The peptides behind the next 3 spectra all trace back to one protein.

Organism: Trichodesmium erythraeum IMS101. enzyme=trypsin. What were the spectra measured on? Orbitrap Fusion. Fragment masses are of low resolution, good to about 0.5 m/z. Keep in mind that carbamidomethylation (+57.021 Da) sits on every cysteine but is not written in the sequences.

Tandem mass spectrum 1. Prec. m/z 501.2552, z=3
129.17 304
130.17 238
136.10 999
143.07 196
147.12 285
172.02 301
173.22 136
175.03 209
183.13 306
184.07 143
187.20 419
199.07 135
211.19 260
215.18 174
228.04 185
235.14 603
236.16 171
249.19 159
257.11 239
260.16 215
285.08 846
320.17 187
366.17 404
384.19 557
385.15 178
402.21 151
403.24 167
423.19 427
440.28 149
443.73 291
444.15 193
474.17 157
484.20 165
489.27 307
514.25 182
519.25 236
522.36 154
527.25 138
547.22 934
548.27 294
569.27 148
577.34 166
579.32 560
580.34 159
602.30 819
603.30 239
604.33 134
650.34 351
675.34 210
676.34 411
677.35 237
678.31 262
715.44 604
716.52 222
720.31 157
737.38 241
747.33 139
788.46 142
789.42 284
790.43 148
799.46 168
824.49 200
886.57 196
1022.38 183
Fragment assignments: 147.12 -> y1 | 260.16 -> y2 | 423.19 -> y3 | 522.36 -> y4 | 579.32 -> y5 | 650.34 -> y6 | 737.38 -> y7 | 824.49 -> y8 | 285.08 -> b2 | 143.07 -> b2²⁺ | 384.19 -> b3 | 547.22 -> b4 | 129.17 -> y1-H2O | 366.17 -> b3-H2O | 747.33 -> b6-H2O | 257.11 -> a2 | 519.25 -> a4 | 678.31 -> b5 or b12²⁺ | 136.10 -> imm(Y) | 385.15 -> b3+i | 548.27 -> b4+i | 580.34 -> y5+i
First choice: HFVYMSSAGVYLK, probability 99%

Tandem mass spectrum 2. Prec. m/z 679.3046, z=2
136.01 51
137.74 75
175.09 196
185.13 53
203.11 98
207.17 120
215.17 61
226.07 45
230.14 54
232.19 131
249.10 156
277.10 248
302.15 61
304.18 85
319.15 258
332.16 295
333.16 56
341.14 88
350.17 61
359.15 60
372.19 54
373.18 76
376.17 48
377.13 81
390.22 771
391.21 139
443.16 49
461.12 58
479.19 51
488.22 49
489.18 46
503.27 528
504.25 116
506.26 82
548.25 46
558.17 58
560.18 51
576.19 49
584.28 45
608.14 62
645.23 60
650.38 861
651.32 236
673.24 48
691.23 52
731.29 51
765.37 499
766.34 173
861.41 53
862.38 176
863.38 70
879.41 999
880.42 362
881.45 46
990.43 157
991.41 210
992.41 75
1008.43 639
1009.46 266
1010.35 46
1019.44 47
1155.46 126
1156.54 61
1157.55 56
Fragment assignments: 232.19 -> y2 | 319.15 -> y3 | 390.22 -> y4 | 503.27 -> y5 | 650.38 -> y6 | 765.37 -> y7 | 879.41 -> y8 | 1008.43 -> y9 | 1155.46 -> y10 | 203.11 -> b2 | 350.17 -> b3 | 479.19 -> b4 | 215.17 -> y2-NH3 | 302.15 -> y3-NH3 | 372.19 -> y4-H2O | 373.18 -> y4-NH3 | 861.41 -> y8-H2O | 862.38 -> y8-NH3 | 990.43 -> y9-H2O | 991.41 -> y9-NH3 | 185.13 -> b2-H2O | 332.16 -> b3-H2O | 461.12 -> b4-H2O | 576.19 -> b5-NH3 | 691.23 -> b6-NH3 | 175.09 -> y1 or a2 | 391.21 -> y4+i | 504.25 -> y5+i | 651.32 -> y6+i | 766.34 -> y7+i | 863.38 -> y8-NH3+i | 880.42 -> y8+i | 992.41 -> y9-NH3+i | 1009.46 -> y9+i | 1156.54 -> y10+i
First choice: DSFENDFIASGR, probability 99%

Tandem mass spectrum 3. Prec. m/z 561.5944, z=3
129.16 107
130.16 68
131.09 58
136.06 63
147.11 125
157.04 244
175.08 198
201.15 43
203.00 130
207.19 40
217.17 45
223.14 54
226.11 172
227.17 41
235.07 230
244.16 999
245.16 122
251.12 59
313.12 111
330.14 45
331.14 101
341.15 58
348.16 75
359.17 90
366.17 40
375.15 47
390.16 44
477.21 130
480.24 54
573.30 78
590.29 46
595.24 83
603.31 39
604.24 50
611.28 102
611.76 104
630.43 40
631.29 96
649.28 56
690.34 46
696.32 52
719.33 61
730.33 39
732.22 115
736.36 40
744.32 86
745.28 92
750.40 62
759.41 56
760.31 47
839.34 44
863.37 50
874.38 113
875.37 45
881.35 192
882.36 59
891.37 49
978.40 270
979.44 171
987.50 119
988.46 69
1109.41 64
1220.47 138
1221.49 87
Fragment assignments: 147.11 -> y1 | 244.16 -> y2 | 359.17 -> y3 | 573.30 -> y5 | 745.28 -> y7 | 874.38 -> y8 | 987.50 -> y9 | 611.76 -> y11²⁺ | 203.00 -> b2 | 331.14 -> b3 | 696.32 -> b6 | 129.16 -> y1-H2O | 226.11 -> y2-H2O | 341.15 -> y3-H2O | 313.12 -> b3-H2O | 978.40 -> b9-NH3 | 175.08 -> a2 | 875.37 -> y8+i | 979.44 -> b9-NH3+i | 988.46 -> y9+i
First choice: SDQMPHIEGDTIDPK, probability 99%

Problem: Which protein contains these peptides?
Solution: UDP-glucose 4-epimerase (Tery_4630, Q10VX2).

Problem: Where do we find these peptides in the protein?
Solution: HFVYMSSAGVYLK (91-103), SDQMPHIEGDTIDPK (104-118), DSFENDFIASGR (283-294).

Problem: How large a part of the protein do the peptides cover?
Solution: Sequence coverage is 13% (40 of 310 residues).